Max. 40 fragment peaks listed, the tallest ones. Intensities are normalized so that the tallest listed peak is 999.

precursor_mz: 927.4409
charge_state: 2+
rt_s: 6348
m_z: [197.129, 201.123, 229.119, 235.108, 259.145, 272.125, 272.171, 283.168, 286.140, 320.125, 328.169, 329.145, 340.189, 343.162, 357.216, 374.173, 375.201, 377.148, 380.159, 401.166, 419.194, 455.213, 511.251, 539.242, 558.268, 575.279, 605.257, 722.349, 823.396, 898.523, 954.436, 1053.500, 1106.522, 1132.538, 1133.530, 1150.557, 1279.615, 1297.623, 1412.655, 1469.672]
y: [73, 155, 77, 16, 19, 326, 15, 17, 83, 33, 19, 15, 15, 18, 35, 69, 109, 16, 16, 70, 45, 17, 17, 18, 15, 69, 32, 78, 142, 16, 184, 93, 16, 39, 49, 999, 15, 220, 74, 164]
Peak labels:
mz,ion
375.201,y(3)
575.279,y(5)
722.349,y(6)
823.396,y(7)
954.436,y(8)
1053.500,y(9)
1150.557,y(10)
1297.623,y(11)
1412.655,y(12)
1469.672,y(13)
272.125,b(3)
1132.538,b(11)
1279.615,b(12)
1133.530,y(10)-NH3
539.242,b(6)-H2O
197.129,int. PV
201.123,int. DL-CO
229.119,int. DL
286.140,int. DLG
320.125,int. GDF
328.169,int. PVM
401.166,int. DLGD
419.194,int. FAEA
First choice: GVDLGDFPVMTFAEAER - almost certain, 99%
Elemental formula: C82H124N20O27S
Monoisotopic mass: 1852.8665 Da
Intensity explained: 90%
Cleavages seen: 11 of 16
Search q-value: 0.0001
Stretches of unproven order: G1-D3, A13-E14, A15-R17

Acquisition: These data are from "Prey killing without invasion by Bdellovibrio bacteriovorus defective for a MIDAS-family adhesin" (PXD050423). The sample: organism: Escherichia coli prey with Bdellovibrio bacteriovorus predator; strain: B. bacteriovorus HD100 Δbd0875 on E. coli S17-1; material: empty bdelloplasts enriched by Percoll gradient; genotype: predator deletion of bd0875 (MIDAS adhesin). The peptides result from digestion with trypsin. MS2 spectra: HCD, acquired on Q Exactive.